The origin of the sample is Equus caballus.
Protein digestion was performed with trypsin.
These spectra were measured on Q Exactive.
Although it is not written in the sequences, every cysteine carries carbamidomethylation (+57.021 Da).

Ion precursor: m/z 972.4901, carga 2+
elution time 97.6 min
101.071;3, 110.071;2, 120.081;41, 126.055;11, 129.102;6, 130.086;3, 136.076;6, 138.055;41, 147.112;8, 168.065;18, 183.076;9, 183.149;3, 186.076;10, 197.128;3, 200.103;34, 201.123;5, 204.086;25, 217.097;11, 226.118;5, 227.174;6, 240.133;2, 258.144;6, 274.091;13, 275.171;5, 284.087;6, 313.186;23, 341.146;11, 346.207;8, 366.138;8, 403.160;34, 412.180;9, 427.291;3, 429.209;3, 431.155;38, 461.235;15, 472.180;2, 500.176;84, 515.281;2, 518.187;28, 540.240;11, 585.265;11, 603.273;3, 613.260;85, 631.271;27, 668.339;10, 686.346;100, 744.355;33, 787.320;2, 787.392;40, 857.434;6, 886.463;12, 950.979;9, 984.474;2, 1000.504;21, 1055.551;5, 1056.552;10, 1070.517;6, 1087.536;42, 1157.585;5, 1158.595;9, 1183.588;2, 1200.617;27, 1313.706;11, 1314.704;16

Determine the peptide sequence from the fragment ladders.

The neutral mass of the precursor (m/z 972.4901, 2+) is 1942.966 Da.

y series read C-terminus first; origin at water plus a proton (19.018):
y1 147.112: +128.094 = K
y2 275.171: +128.059 = Q
y3 346.207: +71.036 = A
y4 461.235: +115.028 = D
y6 686.346: +225.111 = a gap that fits P + Q (order open)
y7 787.392: +101.046 = T
y8 886.463: +99.071 = V
y9 1000.504: +114.041 = N
y10 1087.536: +87.032 = S
y11 1200.617: +113.081 = L/I
y12 1313.706: +113.089 = L/I
The whole peptide (MH+) lies 630.27 above the last y ion, matching a gap, left open

The b series goes from the N-terminus, and its starting value is a proton (1.007):
b? 284.087: +283.080 = a gap, left open
b? 431.155: +147.068 = F
b? 518.187: +87.032 = S
b? 631.271: +113.084 = L/I
b? 744.355: +113.084 = L/I
b? 857.434: +113.079 = L/I
b? 1157.585: +300.151 = a gap, left open

These singly charged ions give only part of the sequence: [gap 283.080]FSLLLSNVT[gap 225.111]DAQK. L stands for leucine or isoleucine, which have the same mass.

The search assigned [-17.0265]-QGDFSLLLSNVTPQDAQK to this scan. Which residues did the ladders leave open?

283.080 = [-17.0265]-QGD (calculated 283.080)
225.111 = PQ (calculated 225.111)
Its calculated mass is 1942.964 Da, and the precursor gives 1942.966.

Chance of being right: 0.99
Annotation: 101.071 (Q immonium), 120.081 (F immonium), 129.102 (y1-H2O), 130.086 (y1-NH3), 147.112 (y1), 200.103 (int(AQ)), 201.123 (int(SL)), 226.118 (int(PQ)), 227.174 (int(LL)), 258.144 (y2-NH3), 275.171 (y2), 284.087 (b3), 341.146 (int(PQD)), 346.207 (y3), 403.160 (a4), 412.180 (int(PQDA)), 427.291 (int(SLLL)), 431.155 (b4), 461.235 (y4), 500.176 (b5-H2O), 518.187 (b5), 540.240 (int(PQDAQ)), 603.273 (a6), 613.260 (b6-H2O), 631.271 (b6), 668.339 (y6-H2O), 686.346 (y6), 744.355 (b7), 787.392 (y7), 857.434 (b8), 886.463 (y8), 1000.504 (y9), 1070.517 (y10-NH3), 1087.536 (y10), 1157.585 (b11), 1183.588 (y11-NH3), 1200.617 (y11), 1313.706 (y12), 1314.704 (y12 iso1)